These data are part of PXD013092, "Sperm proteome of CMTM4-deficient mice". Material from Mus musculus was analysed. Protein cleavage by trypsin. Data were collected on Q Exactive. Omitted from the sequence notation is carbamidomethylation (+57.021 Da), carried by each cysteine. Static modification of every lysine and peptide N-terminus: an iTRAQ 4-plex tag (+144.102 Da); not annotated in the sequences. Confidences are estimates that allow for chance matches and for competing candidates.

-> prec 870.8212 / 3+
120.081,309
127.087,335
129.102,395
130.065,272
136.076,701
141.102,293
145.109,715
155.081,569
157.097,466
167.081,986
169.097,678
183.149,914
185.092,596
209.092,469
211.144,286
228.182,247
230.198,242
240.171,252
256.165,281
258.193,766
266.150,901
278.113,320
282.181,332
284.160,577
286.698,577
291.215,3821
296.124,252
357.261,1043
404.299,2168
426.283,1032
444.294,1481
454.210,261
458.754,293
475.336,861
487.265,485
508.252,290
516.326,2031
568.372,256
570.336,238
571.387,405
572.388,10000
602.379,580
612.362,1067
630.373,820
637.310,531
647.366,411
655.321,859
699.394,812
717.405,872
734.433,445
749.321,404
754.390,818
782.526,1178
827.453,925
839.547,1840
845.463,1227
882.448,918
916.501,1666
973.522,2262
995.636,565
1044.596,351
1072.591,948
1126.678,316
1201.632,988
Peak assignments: 127.087 (int GP-CO), 129.102 (int GV-CO), 141.102 (int PA-CO), 145.109 (cleaved tag), 155.081 (int GP), 157.097 (int GV), 167.081 (int PS-H2O), 169.097 (int PA), 183.149 (int PI-CO), 185.092 (int PS), 211.144 (int PI), 230.198 (a1), 258.193 (b1), 266.150 (int PSV-H2O), 282.181 (int IPA), 284.160 (int PSV), 286.698 (y4 2+), 291.215 (y1), 357.261 (b2), 404.299 (y2), 426.283 (b3-H2O), 444.294 (b3), 475.336 (y3), 572.388 (y4), 602.379 (a4), 612.362 (b4-H2O), 630.373 (b4), 699.394 (b5-H2O), 717.405 (b5), 782.526 (y6), 827.453 (b6-H2O), 839.547 (y7), 845.463 (b6), 916.501 (b7), 973.522 (b8), 995.636 (y9), 1044.596 (a9), 1072.591 (b9), 1126.678 (y10), 1201.632 (b10)
Possible identities:
- IVSWSQAGVEPSVMGVGPIPAIK: 0.99
Molecular formula: C114[13C]6H196N28[15N]2O32S | Calculated monoisotopic mass: 2609.4495 Da | Precursor mass error: -2.9 ppm | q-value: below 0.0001 | Residues the ladder does not order: P11-V13, G15-V16, P18-I19